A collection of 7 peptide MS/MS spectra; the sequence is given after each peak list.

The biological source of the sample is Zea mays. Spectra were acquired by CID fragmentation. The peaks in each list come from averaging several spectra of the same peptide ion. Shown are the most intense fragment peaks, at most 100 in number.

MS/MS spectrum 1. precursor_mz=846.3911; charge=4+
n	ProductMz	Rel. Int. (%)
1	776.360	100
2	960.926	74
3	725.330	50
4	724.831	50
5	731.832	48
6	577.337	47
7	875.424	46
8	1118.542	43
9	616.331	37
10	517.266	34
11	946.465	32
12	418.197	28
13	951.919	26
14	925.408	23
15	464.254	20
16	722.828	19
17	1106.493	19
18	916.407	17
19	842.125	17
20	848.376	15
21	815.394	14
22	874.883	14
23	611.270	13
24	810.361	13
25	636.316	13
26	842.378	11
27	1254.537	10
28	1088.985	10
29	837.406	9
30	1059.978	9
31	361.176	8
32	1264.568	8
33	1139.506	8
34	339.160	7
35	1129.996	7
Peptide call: KNAQAAGVTAHYYEDETAPTGTC(+57.02)AVC(+57.02)VVGGER
Certainty: 90%
Could also be: none
Calculated mass: 3381.5354 Da; Order not shown by the fragments: K1-D15, P19-T20, G21-T22, G30-R32
Annotation: 776.360 -> y7, 960.926 -> b18++, 731.832 -> y14++, 875.424 -> y8, 616.331 -> y6, 517.266 -> y5, 946.465 -> y9, 418.197 -> y4, 951.919 -> b18-H2O++, 925.408 -> b17++, 722.828 -> y14-H2O++, 1106.493 -> y10, 916.407 -> b17-H2O++, 842.125 -> precursor-NH3++++, 874.883 -> b16++, 810.361 -> b15++, 842.378 -> precursor-NH3++++ isotope, 1254.537 -> b24++, 1059.978 -> b20++, 361.176 -> y3, 1264.568 -> y12, 1129.996 -> b22-H2O++

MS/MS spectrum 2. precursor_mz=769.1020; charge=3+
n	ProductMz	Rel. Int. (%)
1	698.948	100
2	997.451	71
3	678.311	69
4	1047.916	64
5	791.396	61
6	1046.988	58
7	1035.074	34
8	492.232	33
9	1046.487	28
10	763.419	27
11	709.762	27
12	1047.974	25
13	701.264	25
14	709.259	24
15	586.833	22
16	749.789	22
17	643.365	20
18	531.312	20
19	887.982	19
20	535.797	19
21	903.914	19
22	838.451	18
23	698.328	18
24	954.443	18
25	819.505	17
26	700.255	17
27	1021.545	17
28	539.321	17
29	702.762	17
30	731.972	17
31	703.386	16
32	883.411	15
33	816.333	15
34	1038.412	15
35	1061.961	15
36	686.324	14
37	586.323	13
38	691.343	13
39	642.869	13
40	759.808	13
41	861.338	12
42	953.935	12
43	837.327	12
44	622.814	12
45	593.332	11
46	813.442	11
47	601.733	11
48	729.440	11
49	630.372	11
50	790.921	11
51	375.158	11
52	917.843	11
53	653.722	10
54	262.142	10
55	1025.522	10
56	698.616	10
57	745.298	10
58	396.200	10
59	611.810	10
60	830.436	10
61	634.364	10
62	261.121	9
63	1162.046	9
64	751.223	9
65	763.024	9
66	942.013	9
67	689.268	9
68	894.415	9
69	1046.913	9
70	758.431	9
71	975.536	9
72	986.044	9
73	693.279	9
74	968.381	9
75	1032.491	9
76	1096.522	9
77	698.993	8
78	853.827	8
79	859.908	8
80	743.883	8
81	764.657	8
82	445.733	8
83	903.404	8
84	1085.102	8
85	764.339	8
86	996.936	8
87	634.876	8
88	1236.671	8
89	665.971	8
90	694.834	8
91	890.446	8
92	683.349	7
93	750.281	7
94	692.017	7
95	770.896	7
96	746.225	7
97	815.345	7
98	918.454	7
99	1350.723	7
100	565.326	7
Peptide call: HVVSGILLHNTIYEVVPLSSK
Certainty: 99%
Could also be: none
Calculated mass: 2304.2842 Da; Order not shown by the fragments: H1-V2, V3-S4, G5-I6, H9-N10, Y13-E14, P17-K21
Annotation: 1035.074 -> y19++, 763.419 -> precursor-NH3+++, 531.312 -> y5, 887.982 -> b16++, 535.797 -> b10++, 838.451 -> b15++, 819.505 -> b8, 1021.545 -> y9, 586.323 -> b11++, 642.869 -> b12++, 593.332 -> b6, 729.440 -> y7, 630.372 -> y6, 942.013 -> y17++, 743.883 -> y13++

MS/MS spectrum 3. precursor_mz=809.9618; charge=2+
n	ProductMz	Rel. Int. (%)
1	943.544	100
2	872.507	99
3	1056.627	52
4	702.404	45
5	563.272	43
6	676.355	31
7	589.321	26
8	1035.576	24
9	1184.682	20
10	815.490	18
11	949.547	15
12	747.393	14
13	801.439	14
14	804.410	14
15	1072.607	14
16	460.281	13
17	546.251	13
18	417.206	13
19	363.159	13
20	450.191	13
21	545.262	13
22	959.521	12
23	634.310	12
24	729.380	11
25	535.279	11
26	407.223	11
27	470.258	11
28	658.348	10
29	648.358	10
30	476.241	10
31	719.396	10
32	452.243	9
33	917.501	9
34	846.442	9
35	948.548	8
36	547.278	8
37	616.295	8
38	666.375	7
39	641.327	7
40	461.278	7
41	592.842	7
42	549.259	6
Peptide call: ISSFQLAGLLETAIR
Certainty: 99%
Could also be: none
Calculated mass: 1617.9090 Da; Order not shown by the fragments: I1-S3, T12-R15
Annotation: 943.544 -> y9, 872.507 -> y8, 1056.627 -> y10, 702.404 -> y6, 563.272 -> b5, 676.355 -> b6, 589.321 -> y5, 1184.682 -> y11, 815.490 -> y7, 747.393 -> b7, 801.439 -> precursor-NH3++, 804.410 -> b8, 460.281 -> y4, 546.251 -> b5-NH3, 417.206 -> b4-H2O, 363.159 -> int. SFQ, 450.191 -> int. SSFQ, 545.262 -> b5-H2O, 729.380 -> b7-H2O, 535.279 -> a5, 658.348 -> b6-H2O, 648.358 -> a6, 476.241 -> int. SFQL, 719.396 -> a7, 917.501 -> b9, 666.375 -> y12++, 461.278 -> y4 isotope, 592.842 -> y11++

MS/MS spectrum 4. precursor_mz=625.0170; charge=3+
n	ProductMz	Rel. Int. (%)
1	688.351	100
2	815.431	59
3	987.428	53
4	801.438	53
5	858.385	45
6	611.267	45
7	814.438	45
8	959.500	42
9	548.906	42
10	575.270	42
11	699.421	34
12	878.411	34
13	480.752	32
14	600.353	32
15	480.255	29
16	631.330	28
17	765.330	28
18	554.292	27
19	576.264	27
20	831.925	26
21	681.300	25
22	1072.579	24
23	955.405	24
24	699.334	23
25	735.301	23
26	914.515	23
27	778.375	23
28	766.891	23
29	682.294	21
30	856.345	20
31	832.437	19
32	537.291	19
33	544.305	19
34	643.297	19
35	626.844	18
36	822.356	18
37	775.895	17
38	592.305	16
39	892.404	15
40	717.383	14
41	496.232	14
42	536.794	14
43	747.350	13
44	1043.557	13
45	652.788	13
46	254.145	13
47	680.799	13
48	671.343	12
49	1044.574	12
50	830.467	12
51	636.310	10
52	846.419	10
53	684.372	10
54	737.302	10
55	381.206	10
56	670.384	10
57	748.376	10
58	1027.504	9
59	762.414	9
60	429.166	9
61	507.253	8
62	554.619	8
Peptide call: IVHHIVMELLGSGPDKK
Certainty: 99%
Could also be: none
Calculated mass: 1872.0291 Da; Order not shown by the fragments: I1-V2, H4-I5, G13-K17
Annotation: 688.351 -> y7, 801.438 -> y8, 959.500 -> b8, 699.421 -> b6, 480.752 -> b8++ isotope, 600.353 -> b5, 480.255 -> b8++, 631.330 -> y6, 554.292 -> y15+++, 1072.579 -> b9, 914.515 -> y9, 544.305 -> y5, 536.794 -> b9++, 1043.557 -> y10, 1044.574 -> a9, 830.467 -> b7, 762.414 -> y14++, 554.619 -> y15+++ isotope

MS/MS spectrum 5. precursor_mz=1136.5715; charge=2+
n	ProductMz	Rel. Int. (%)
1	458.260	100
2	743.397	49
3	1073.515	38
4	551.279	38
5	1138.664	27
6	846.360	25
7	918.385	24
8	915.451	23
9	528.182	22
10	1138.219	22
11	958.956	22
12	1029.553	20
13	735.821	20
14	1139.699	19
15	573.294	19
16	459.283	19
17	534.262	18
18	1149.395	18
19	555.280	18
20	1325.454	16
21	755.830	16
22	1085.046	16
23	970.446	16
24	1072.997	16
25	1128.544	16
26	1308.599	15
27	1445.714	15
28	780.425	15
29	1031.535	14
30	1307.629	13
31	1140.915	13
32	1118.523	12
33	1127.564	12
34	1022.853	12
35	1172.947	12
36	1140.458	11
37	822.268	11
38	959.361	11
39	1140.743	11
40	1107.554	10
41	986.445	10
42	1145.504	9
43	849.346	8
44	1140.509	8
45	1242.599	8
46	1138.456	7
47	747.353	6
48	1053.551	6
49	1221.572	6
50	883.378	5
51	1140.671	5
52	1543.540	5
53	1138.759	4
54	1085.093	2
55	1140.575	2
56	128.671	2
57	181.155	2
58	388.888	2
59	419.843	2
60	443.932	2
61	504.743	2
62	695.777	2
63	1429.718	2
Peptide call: KVEGHPYLQFASGDIGDPSVR
Certainty: 90%
Could also be: none
Calculated mass: 2271.1284 Da; Order not shown by the fragments: K1-H5, P6-F10, A11-S12, G13-D14, I15-G16, P18-R21
Annotation: 458.260 -> y4, 743.397 -> y7, 1073.515 -> y11, 551.279 -> b5, 915.451 -> y9, 573.294 -> y5, 534.262 -> b5-NH3, 555.280 -> y5-H2O, 1127.564 -> precursor-H2O++

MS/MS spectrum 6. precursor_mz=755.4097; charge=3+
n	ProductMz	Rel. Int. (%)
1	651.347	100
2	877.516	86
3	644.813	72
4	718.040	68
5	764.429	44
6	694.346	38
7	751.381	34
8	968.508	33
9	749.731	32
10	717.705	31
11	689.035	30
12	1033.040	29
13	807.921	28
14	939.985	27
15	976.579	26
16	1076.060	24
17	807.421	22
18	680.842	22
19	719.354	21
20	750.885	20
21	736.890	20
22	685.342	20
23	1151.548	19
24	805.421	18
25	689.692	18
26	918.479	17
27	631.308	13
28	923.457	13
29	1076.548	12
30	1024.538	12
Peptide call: ISQTNLHEVEHVIIPEHLR
Certainty: 90%
Could also be: none
Calculated mass: 2263.2073 Da; Order not shown by the fragments: S2-Q3, T4-E8, V9-E10, P15-R19
Annotation: 651.347 -> y5, 877.516 -> y7, 644.813 -> b11++, 718.040 -> y18+++ isotope, 764.429 -> y6, 694.346 -> b12++, 751.381 -> b13++ isotope, 968.508 -> y16++, 749.731 -> precursor-NH3+++, 717.705 -> y18+++, 807.921 -> b14++ isotope, 976.579 -> y8, 1076.060 -> y18++, 807.421 -> b14++, 750.885 -> b13++, 685.342 -> b12-H2O++, 1151.548 -> b10, 923.457 -> b8, 1076.548 -> y18++ isotope

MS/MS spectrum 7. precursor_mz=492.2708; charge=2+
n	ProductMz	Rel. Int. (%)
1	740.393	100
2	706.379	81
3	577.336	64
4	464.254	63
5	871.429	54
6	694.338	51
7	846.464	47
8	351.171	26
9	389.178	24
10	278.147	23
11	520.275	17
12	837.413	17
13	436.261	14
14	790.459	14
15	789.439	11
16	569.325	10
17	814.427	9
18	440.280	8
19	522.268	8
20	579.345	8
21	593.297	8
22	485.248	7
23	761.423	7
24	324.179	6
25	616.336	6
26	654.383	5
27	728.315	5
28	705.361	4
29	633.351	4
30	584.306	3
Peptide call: HGGVIIEMK
Certainty: 99%
Could also be: none
Calculated mass: 982.5270 Da; Order not shown by the fragments: G3-V4
Annotation: 706.379 -> b7, 577.336 -> b6, 464.254 -> b5, 846.464 -> y8, 351.171 -> b4, 389.178 -> y3-H2O, 278.147 -> y2, 520.275 -> y4, 837.413 -> b8, 436.261 -> a5, 789.439 -> y7, 633.351 -> y5